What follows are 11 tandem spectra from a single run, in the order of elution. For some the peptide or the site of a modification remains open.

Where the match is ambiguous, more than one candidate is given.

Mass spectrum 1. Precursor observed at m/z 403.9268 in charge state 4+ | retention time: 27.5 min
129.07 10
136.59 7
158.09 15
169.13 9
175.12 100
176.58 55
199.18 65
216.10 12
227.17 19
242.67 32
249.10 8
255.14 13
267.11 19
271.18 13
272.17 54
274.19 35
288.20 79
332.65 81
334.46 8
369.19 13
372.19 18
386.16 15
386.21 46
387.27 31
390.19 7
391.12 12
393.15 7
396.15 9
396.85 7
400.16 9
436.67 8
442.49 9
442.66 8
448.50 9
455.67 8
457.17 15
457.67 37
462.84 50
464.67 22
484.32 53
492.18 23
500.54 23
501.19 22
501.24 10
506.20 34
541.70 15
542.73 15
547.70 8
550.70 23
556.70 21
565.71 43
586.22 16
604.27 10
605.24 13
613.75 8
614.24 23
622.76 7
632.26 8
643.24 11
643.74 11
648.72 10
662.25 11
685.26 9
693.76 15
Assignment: LITNAGDSSNTDNPR and a calcium ion in place of two protons (+37.947 Da), position not fixed by the fragments - very likely
Measured neutral mass: 1611.678 Da
Identified fragments:
129.07 10 n/a
136.59 7 y2 2+
158.09 15 y1-NH3
169.13 9 n/a
175.12 100 y1
176.58 55 n/a
199.18 65 a2
216.10 12 n/a
227.17 19 b2
242.67 32 n/a
249.10 8 n/a
255.14 13 y2-NH3
267.11 19 n/a
271.18 13 n/a
272.17 54 y2
274.19 35 n/a
288.20 79 n/a
332.65 81 n/a
334.46 8 n/a
369.19 13 y3-NH3
372.19 18 n/a
386.16 15 n/a
386.21 46 y3
387.27 31 n/a
390.19 7 n/a
391.12 12 n/a
393.15 7 n/a
396.15 9 n/a
396.85 7 n/a
400.16 9 n/a
436.67 8 n/a
442.49 9 n/a
442.66 8 n/a
448.50 9 n/a
455.67 8 n/a
457.17 15 n/a
457.67 37 n/a
462.84 50 n/a
464.67 22 n/a
484.32 53 n/a
492.18 23 n/a
500.54 23 n/a
501.19 22 n/a
501.24 10 y4
506.20 34 n/a
541.70 15 y10-H2O 2+
542.73 15 n/a
547.70 8 n/a
550.70 23 y10 2+
556.70 21 n/a
565.71 43 n/a
586.22 16 y11 2+
604.27 10 n/a
605.24 13 n/a
613.75 8 n/a
614.24 23 n/a
622.76 7 n/a
632.26 8 n/a
643.24 11 y12 2+
643.74 11 y12 2+ M+1
648.72 10 n/a
662.25 11 n/a
685.26 9 n/a
693.76 15 y13 2+

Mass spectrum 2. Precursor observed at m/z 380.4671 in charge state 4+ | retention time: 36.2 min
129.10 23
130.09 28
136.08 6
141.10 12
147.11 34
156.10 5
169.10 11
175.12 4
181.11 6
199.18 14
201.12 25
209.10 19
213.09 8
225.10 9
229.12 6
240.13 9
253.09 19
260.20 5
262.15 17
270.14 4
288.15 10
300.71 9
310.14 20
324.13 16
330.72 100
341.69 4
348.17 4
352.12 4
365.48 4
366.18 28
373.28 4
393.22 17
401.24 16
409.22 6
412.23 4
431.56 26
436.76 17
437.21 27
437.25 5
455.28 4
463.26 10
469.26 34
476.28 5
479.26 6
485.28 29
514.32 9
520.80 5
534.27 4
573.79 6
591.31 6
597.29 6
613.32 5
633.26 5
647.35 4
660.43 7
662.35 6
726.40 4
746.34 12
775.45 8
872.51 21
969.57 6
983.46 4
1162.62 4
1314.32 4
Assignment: ILDHAPPDSK[+72.0211]IIK - toss-up
Measured neutral mass: 1517.839 Da
Identified fragments:
129.10 23 y1-H2O
130.09 28 y1-NH3
136.08 6 n/a
141.10 12 internal AP-CO
147.11 34 y1
156.10 5 n/a
169.10 11 internal AP
175.12 4 n/a
181.11 6 internal HA-CO
199.18 14 a2
201.12 25 internal LD-CO
209.10 19 internal HA
213.09 8 internal PD
225.10 9 internal DH-CO
229.12 6 internal LD
240.13 9 b4 2+
253.09 19 internal DH
260.20 5 y2
262.15 17 n/a
270.14 4 internal SK[+72.0211]-H2O
288.15 10 internal SK[+72.0211]
300.71 9 n/a
310.14 20 internal PPD
324.13 16 internal DHA
330.72 100 y5 2+
341.69 4 n/a
348.17 4 n/a
352.12 4 n/a
365.48 4 n/a
366.18 28 internal LDH
373.28 4 y3
393.22 17 y10 3+
401.24 16 internal SK[+72.0211]I
409.22 6 n/a
412.23 4 n/a
431.56 26 y11 3+
436.76 17 y7 2+
437.21 27 internal LDHA
437.25 5 n/a
455.28 4 n/a
463.26 10 n/a
469.26 34 y12 3+
476.28 5 y8-H2O 2+
479.26 6 b4
485.28 29 y8 2+
514.32 9 internal SK[+72.0211]II
520.80 5 y9 2+
534.27 4 n/a
573.79 6 b10 2+
591.31 6 n/a
597.29 6 internal PPDSK[+72.0211]
613.32 5 internal PDSK[+72.0211]I
633.26 5 n/a
647.35 4 b6
660.43 7 y5
662.35 6 n/a
726.40 4 internal PDSK[+72.0211]II
746.34 12 n/a
775.45 8 y6
872.51 21 y7
969.57 6 y8
983.46 4 n/a
1162.62 4 n/a
1314.32 4 n/a

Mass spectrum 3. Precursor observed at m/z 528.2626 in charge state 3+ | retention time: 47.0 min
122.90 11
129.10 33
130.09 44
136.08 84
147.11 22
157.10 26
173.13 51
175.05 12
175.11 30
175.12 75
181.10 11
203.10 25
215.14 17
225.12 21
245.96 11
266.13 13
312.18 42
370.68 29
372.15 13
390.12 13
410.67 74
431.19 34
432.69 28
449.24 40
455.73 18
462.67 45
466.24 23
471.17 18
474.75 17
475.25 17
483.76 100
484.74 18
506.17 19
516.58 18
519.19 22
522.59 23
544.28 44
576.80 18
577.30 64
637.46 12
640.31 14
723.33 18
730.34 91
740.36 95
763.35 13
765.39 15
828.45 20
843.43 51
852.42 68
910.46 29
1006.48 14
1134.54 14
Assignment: M[+15.9949]T[-18.0106]SILEGIYQHHR - toss-up; or M[+15.9949]TS[-18.0106]ILEGIYQHHR - long shot
The peaks do not settle the modification site.
Measured neutral mass: 1581.766 Da
Identified fragments for the leading candidate:
122.90 11 n/a
129.10 33 n/a
130.09 44 n/a
136.08 84 immonium Y
147.11 22 n/a
157.10 26 n/a
173.13 51 n/a
175.05 12 n/a
175.11 30 n/a
175.12 75 y1
181.10 11 n/a
203.10 25 n/a
215.14 17 n/a
225.12 21 y3 2+
245.96 11 n/a
266.13 13 n/a
312.18 42 y2
370.68 29 y5 2+
372.15 13 n/a
390.12 13 n/a
410.67 74 n/a
431.19 34 b4
432.69 28 n/a
449.24 40 y3
455.73 18 y7 2+
462.67 45 n/a
466.24 23 n/a
471.17 18 n/a
474.75 17 n/a
475.25 17 n/a
483.76 100 n/a
484.74 18 n/a
506.17 19 n/a
516.58 18 n/a
519.19 22 n/a
522.59 23 p-NH3 3+
544.28 44 b5
576.80 18 y9 2+
577.30 64 y4
637.46 12 n/a
640.31 14 n/a
723.33 18 y5-NH3
730.34 91 b7
740.36 95 y5
763.35 13 n/a
765.39 15 n/a
828.45 20 n/a
843.43 51 b8
852.42 68 n/a
910.46 29 y7
1006.48 14 b9
1134.54 14 b10

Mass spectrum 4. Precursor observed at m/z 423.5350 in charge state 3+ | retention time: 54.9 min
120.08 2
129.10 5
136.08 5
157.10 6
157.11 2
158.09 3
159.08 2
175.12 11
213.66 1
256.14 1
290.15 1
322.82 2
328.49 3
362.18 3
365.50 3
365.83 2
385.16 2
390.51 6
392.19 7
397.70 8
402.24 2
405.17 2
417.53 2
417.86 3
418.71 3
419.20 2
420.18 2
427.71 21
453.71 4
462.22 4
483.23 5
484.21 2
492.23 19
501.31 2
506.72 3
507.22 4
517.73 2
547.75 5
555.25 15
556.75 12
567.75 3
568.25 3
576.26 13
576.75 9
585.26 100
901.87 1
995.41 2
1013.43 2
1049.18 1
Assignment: no reliable match
Measured neutral mass: 1267.583 Da

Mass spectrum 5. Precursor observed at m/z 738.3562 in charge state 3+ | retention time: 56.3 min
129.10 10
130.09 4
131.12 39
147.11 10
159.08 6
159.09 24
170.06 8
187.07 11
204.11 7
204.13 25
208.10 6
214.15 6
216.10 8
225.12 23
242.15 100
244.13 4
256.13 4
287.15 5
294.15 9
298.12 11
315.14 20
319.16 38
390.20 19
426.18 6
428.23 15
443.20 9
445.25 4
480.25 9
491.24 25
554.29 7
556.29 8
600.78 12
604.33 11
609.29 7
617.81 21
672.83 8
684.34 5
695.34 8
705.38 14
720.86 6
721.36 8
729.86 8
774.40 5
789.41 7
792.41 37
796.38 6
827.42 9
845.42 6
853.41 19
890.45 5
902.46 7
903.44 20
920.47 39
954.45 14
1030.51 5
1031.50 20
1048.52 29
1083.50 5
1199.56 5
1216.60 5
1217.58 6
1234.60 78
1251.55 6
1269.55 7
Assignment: SGVNTLTTAVGEETGTN[+0.9840]TGKM[+15.9949]K - long shot
Measured neutral mass: 2212.047 Da
Identified fragments:
129.10 10 y1-H2O
130.09 4 y1-NH3
131.12 39 n/a
147.11 10 y1
159.08 6 n/a
159.09 24 n/a
170.06 8 n/a
187.07 11 n/a
204.11 7 n/a
204.13 25 n/a
208.10 6 n/a
214.15 6 n/a
216.10 8 n/a
225.12 23 n/a
242.15 100 n/a
244.13 4 b3
256.13 4 n/a
287.15 5 n/a
294.15 9 y2
298.12 11 n/a
315.14 20 n/a
319.16 38 n/a
390.20 19 n/a
426.18 6 n/a
428.23 15 n/a
443.20 9 n/a
445.25 4 n/a
480.25 9 n/a
491.24 25 n/a
554.29 7 b6-H2O
556.29 8 n/a
600.78 12 n/a
604.33 11 n/a
609.29 7 n/a
617.81 21 n/a
672.83 8 n/a
684.34 5 n/a
695.34 8 y6
705.38 14 n/a
720.86 6 n/a
721.36 8 n/a
729.86 8 n/a
774.40 5 b8
789.41 7 y8-CH4SO
792.41 37 n/a
796.38 6 y7
827.42 9 b9-H2O
845.42 6 n/a
853.41 19 y8
890.45 5 y9-CH4SO
902.46 7 n/a
903.44 20 n/a
920.47 39 n/a
954.45 14 y9
1030.51 5 n/a
1031.50 20 n/a
1048.52 29 n/a
1083.50 5 y10
1199.56 5 n/a
1216.60 5 n/a
1217.58 6 n/a
1234.60 78 n/a
1251.55 6 y12-H2O
1269.55 7 y12

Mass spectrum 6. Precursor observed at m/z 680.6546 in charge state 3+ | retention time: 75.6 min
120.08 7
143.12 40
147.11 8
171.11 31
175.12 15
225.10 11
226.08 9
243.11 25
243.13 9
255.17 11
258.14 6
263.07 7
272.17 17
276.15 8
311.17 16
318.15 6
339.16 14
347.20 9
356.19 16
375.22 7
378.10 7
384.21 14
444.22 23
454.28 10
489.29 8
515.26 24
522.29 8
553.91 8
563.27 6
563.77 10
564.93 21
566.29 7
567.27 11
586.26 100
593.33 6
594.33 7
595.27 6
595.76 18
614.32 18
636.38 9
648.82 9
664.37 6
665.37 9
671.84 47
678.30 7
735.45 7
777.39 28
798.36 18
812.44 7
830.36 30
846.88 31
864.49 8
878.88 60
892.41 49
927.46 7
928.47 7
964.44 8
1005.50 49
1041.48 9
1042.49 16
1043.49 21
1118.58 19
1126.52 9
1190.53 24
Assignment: LGLPPSDISEM[+15.9949]LASEDATR with a sodium ion in place of a proton (+21.982 Da); the site is not settled - toss-up
Measured neutral mass: 2038.942 Da
Identified fragments:
120.08 7 n/a
143.12 40 a2
147.11 8 n/a
171.11 31 b2
175.12 15 y1
225.10 11 n/a
226.08 9 n/a
243.11 25 n/a
243.13 9 n/a
255.17 11 n/a
258.14 6 n/a
263.07 7 n/a
272.17 17 n/a
276.15 8 n/a
311.17 16 n/a
318.15 6 n/a
339.16 14 n/a
347.20 9 y3
356.19 16 n/a
375.22 7 n/a
378.10 7 n/a
384.21 14 n/a
444.22 23 y4-H2O
454.28 10 n/a
489.29 8 n/a
515.26 24 n/a
522.29 8 n/a
553.91 8 n/a
563.27 6 n/a
563.77 10 n/a
564.93 21 n/a
566.29 7 n/a
567.27 11 n/a
586.26 100 y16 3+
593.33 6 n/a
594.33 7 n/a
595.27 6 n/a
595.76 18 n/a
614.32 18 n/a
636.38 9 n/a
648.82 9 n/a
664.37 6 n/a
665.37 9 n/a
671.84 47 n/a
678.30 7 y6
735.45 7 n/a
777.39 28 n/a
798.36 18 y15-CH4SO 2+
812.44 7 n/a
830.36 30 y15 2+
846.88 31 y16-CH4SO 2+
864.49 8 n/a
878.88 60 y16 2+
892.41 49 n/a
927.46 7 n/a
928.47 7 n/a
964.44 8 n/a
1005.50 49 n/a
1041.48 9 n/a
1042.49 16 n/a
1043.49 21 n/a
1118.58 19 n/a
1126.52 9 n/a
1190.53 24 n/a

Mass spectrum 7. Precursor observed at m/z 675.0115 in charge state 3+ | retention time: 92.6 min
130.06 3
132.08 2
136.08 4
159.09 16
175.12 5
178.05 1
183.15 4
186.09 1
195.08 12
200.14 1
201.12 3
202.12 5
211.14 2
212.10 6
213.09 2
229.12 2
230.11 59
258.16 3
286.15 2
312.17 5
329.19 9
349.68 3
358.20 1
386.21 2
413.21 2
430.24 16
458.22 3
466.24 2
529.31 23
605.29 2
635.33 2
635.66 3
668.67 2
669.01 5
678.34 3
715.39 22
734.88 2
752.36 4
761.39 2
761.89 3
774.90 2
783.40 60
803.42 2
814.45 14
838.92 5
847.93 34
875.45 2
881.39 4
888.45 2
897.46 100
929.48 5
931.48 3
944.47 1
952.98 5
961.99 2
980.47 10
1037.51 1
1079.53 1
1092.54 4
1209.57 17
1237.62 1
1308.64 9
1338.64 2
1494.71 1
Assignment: none found
Measured neutral mass: 2022.013 Da

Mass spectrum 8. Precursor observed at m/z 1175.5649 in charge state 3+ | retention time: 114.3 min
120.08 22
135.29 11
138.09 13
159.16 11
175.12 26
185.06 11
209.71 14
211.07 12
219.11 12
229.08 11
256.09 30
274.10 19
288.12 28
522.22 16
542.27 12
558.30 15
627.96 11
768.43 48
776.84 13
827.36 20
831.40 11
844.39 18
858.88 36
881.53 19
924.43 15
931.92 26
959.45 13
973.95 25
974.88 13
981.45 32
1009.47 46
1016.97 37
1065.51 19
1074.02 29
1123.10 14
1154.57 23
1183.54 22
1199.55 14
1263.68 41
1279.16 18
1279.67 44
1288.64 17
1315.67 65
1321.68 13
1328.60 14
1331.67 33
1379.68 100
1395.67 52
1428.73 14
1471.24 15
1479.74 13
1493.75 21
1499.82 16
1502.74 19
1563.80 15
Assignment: DSAFTPAHW[+15.9949]WLYSHFVALPVGWGM[+15.9949]VAIYDR - long shot; or DSAFTPAHWW[+15.9949]LYSHFVALPVGWGM[+15.9949]VAIYDR - long shot
The peaks do not settle the modification site.
Measured neutral mass: 3523.673 Da
Identified fragments for the leading candidate:
120.08 22 immonium F
135.29 11 n/a
138.09 13 n/a
159.16 11 n/a
175.12 26 y1
185.06 11 b2-H2O
209.71 14 n/a
211.07 12 n/a
219.11 12 n/a
229.08 11 n/a
256.09 30 b3-H2O
274.10 19 b3
288.12 28 n/a
522.22 16 b5
542.27 12 n/a
558.30 15 n/a
627.96 11 n/a
768.43 48 n/a
776.84 13 n/a
827.36 20 b8
831.40 11 n/a
844.39 18 n/a
858.88 36 n/a
881.53 19 n/a
924.43 15 n/a
931.92 26 b15 2+
959.45 13 n/a
973.95 25 n/a
974.88 13 n/a
981.45 32 b16 2+
1009.47 46 n/a
1016.97 37 b17 2+
1065.51 19 n/a
1074.02 29 n/a
1123.10 14 n/a
1154.57 23 n/a
1183.54 22 y10
1199.55 14 n/a
1263.68 41 n/a
1279.16 18 n/a
1279.67 44 n/a
1288.64 17 n/a
1315.67 65 y12-CH4SO
1321.68 13 n/a
1328.60 14 b11
1331.67 33 n/a
1379.68 100 y12
1395.67 52 n/a
1428.73 14 n/a
1471.24 15 n/a
1479.74 13 n/a
1493.75 21 n/a
1499.82 16 n/a
1502.74 19 n/a
1563.80 15 y14

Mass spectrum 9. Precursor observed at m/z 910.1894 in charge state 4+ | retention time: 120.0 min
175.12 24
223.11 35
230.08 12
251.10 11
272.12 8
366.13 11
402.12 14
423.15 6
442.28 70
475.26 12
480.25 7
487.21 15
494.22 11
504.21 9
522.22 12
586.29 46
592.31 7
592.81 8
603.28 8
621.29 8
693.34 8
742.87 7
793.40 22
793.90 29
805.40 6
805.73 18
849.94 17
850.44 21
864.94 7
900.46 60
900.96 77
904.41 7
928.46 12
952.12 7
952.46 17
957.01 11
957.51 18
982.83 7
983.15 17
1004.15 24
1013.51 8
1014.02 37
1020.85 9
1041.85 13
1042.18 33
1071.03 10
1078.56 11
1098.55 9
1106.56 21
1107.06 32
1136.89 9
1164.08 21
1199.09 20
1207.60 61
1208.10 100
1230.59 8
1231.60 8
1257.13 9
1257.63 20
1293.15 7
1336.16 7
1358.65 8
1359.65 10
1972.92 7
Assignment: SYDGVVTSSASAVSN[+0.9840]GQNITITVSDQDLNRDPAVR - likely; or SYDGVVTSSASAVSNGQ[+0.9840]NITITVSDQDLNRDPAVR - long shot
The peaks do not settle the modification site.
Measured neutral mass: 3636.728 Da
Identified fragments for the leading candidate:
175.12 24 y1
223.11 35 a2
230.08 12 n/a
251.10 11 b2
272.12 8 internal DGV
366.13 11 b3
402.12 14 n/a
423.15 6 b4
442.28 70 y4
475.26 12 n/a
480.25 7 n/a
487.21 15 n/a
494.22 11 a5
504.21 9 b5-H2O
522.22 12 b5
586.29 46 n/a
592.31 7 y10 2+
592.81 8 y10 2+ M+1
603.28 8 b6-H2O
621.29 8 b6
693.34 8 y12 2+
742.87 7 y13 2+
793.40 22 y14 2+
793.90 29 y14 2+ M+1
805.40 6 y22 3+
805.73 18 y22 3+ M+1
849.94 17 y15 2+
850.44 21 y15 2+ M+1
864.94 7 n/a
900.46 60 y16 2+
900.96 77 y16 2+ M+1
904.41 7 n/a
928.46 12 n/a
952.12 7 n/a
952.46 17 n/a
957.01 11 y17 2+
957.51 18 y17 2+ M+1
982.83 7 n/a
983.15 17 n/a
1004.15 24 n/a
1013.51 8 n/a
1014.02 37 y18 2+
1020.85 9 n/a
1041.85 13 n/a
1042.18 33 n/a
1071.03 10 n/a
1078.56 11 n/a
1098.55 9 n/a
1106.56 21 y20 2+
1107.06 32 y20 2+ M+1
1136.89 9 n/a
1164.08 21 y21 2+
1199.09 20 y22-NH3 2+
1207.60 61 y22 2+
1208.10 100 y22 2+ M+1
1230.59 8 n/a
1231.60 8 n/a
1257.13 9 y23 2+
1257.63 20 y23 2+ M+1
1293.15 7 n/a
1336.16 7 y25 2+
1358.65 8 n/a
1359.65 10 n/a
1972.92 7 n/a

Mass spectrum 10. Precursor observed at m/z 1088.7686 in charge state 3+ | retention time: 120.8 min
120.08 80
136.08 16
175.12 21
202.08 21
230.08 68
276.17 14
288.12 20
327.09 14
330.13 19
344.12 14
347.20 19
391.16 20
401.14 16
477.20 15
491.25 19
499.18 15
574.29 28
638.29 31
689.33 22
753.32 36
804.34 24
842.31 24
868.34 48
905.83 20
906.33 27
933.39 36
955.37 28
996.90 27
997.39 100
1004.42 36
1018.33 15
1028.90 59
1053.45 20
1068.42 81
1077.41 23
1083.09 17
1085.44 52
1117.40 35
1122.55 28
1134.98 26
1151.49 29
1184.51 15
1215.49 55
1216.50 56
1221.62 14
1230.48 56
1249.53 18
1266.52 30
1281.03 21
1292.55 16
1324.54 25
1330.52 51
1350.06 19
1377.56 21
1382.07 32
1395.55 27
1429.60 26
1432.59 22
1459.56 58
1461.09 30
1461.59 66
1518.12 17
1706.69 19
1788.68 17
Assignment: NDNGTDSEYVIFVDDVEDFAEDDM[+15.9949]GSATR and a sodium ion in place of a proton (+21.982 Da), position not fixed by the fragments - very likely
Measured neutral mass: 3263.284 Da
Identified fragments:
120.08 80 immonium F
136.08 16 immonium Y
175.12 21 y1
202.08 21 a2
230.08 68 b2
276.17 14 y2
288.12 20 n/a
327.09 14 b3-NH3
330.13 19 n/a
344.12 14 b3
347.20 19 y3
391.16 20 n/a
401.14 16 b4
477.20 15 n/a
491.25 19 y5
499.18 15 internal FVD[+21.9819]D
574.29 28 y6-CH4SO
638.29 31 y6
689.33 22 n/a
753.32 36 y7
804.34 24 y8-CH4SO
842.31 24 n/a
868.34 48 y8
905.83 20 y16 2+
906.33 27 y16 2+ M+1
933.39 36 y9-CH4SO
955.37 28 y17 2+
996.90 27 y18-CH4SO 2+
997.39 100 y9
1004.42 36 y10-CH4SO
1018.33 15 n/a
1028.90 59 y18 2+
1053.45 20 y19-CH4SO 2+
1068.42 81 y10
1077.41 23 b10-H2O
1083.09 17 p-NH3 3+
1085.44 52 y19 2+
1117.40 35 n/a
1122.55 28 n/a
1134.98 26 y20 2+
1151.49 29 y11-CH4SO
1184.51 15 y21-CH4SO 2+
1215.49 55 y11
1216.50 56 y21 2+
1221.62 14 n/a
1230.48 56 n/a
1249.53 18 n/a
1266.52 30 y12-CH4SO
1281.03 21 y22 2+
1292.55 16 y23-CH4SO 2+
1324.54 25 y23 2+
1330.52 51 y12
1350.06 19 y24-CH4SO 2+
1377.56 21 n/a
1382.07 32 y24 2+
1395.55 27 y13-CH4SO
1429.60 26 n/a
1432.59 22 y25 2+
1459.56 58 y13
1461.09 30 y26 2+
1461.59 66 y26 2+ M+1
1518.12 17 y27 2+
1706.69 19 b15
1788.68 17 n/a

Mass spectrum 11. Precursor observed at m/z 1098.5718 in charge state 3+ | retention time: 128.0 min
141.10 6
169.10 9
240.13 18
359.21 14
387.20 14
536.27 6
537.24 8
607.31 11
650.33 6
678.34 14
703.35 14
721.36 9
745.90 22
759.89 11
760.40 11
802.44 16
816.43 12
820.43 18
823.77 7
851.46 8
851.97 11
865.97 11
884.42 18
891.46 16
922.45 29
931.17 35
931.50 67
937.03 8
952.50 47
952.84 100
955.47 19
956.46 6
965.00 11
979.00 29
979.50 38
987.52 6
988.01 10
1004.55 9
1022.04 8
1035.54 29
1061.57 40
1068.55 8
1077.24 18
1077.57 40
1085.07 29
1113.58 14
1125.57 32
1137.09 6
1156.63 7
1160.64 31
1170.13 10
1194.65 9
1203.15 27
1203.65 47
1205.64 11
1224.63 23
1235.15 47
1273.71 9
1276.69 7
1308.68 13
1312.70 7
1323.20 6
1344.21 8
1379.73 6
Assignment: SEVYIGFNLYPTFSAPAVLEVLKSLADRR plus a potassium ion in place of a proton (+37.956 Da), site not determined - toss-up; or EALFSAAAVLARDGVSIAHASYTQSTRLC[+57.0215]AR at M+1 - long shot
The fragments do not clearly separate these candidates.
Measured neutral mass: 3292.694 Da
Identified fragments for the leading candidate:
141.10 6 n/a
169.10 9 n/a
240.13 18 n/a
359.21 14 y6 2+
387.20 14 n/a
536.27 6 n/a
537.24 8 n/a
607.31 11 n/a
650.33 6 n/a
678.34 14 n/a
703.35 14 n/a
721.36 9 n/a
745.90 22 y13-NH3 2+
759.89 11 n/a
760.40 11 n/a
802.44 16 n/a
816.43 12 n/a
820.43 18 n/a
823.77 7 n/a
851.46 8 n/a
851.97 11 n/a
865.97 11 n/a
884.42 18 n/a
891.46 16 n/a
922.45 29 n/a
931.17 35 n/a
931.50 67 n/a
937.03 8 n/a
952.50 47 n/a
952.84 100 n/a
955.47 19 n/a
956.46 6 n/a
965.00 11 n/a
979.00 29 n/a
979.50 38 n/a
987.52 6 n/a
988.01 10 n/a
1004.55 9 n/a
1022.04 8 n/a
1035.54 29 n/a
1061.57 40 n/a
1068.55 8 n/a
1077.24 18 n/a
1077.57 40 n/a
1085.07 29 n/a
1113.58 14 n/a
1125.57 32 n/a
1137.09 6 n/a
1156.63 7 n/a
1160.64 31 n/a
1170.13 10 n/a
1194.65 9 n/a
1203.15 27 n/a
1203.65 47 n/a
1205.64 11 n/a
1224.63 23 y10
1235.15 47 n/a
1273.71 9 n/a
1276.69 7 n/a
1308.68 13 n/a
1312.70 7 n/a
1323.20 6 y23 2+
1344.21 8 n/a
1379.73 6 n/a

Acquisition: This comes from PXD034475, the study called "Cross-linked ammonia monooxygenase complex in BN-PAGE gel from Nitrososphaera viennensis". The biological material was derived from Nitrososphaera viennensis EN76. Sample details: strain: EN76; material: membrane protein complex (ammonia monooxygenase band); treatment: DSSO cross-linking; medium: freshwater medium with ammonium chloride and pyruvate, continuous culture; extract: DDM membrane extract, BN-PAGE band 7. Proteins were cut into peptides with trypsin. Fragmentation: HCD; instrument: Q Exactive HF.